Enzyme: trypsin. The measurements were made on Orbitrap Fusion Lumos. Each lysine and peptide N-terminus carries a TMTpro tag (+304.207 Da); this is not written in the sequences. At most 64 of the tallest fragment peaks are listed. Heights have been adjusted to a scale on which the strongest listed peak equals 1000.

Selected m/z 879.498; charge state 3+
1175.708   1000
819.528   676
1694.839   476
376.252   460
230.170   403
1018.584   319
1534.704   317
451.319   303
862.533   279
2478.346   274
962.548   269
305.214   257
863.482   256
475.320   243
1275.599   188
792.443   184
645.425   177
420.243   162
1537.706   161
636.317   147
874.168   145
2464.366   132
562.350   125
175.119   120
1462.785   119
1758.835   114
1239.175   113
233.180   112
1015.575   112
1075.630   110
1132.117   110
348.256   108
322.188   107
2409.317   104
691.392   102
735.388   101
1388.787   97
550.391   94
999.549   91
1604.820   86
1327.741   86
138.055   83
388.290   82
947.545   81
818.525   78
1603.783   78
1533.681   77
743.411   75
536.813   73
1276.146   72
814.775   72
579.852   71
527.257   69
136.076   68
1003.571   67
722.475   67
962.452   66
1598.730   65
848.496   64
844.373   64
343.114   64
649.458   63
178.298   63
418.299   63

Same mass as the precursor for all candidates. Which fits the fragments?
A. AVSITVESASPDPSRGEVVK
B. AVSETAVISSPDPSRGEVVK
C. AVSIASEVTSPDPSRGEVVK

Candidate B, AVSETAVISSPDPSRGEVVK. Matched b and y ions per candidate: 7 for A, 12 for B and 8 for C.

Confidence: confident
Peak labels: y8 at 1175.708 | b1 at 376.252 | y1 at 451.319 | b7 at 962.548 | tag ion at 305.214 | b6 at 863.482 | b2 at 475.320 | b5 at 792.443 | b3 at 562.350 | b8 at 1075.630 | a1 at 348.256 | b4 at 691.392 | y2 at 550.391 | int(PSRGE) at 527.257 | y3 at 649.458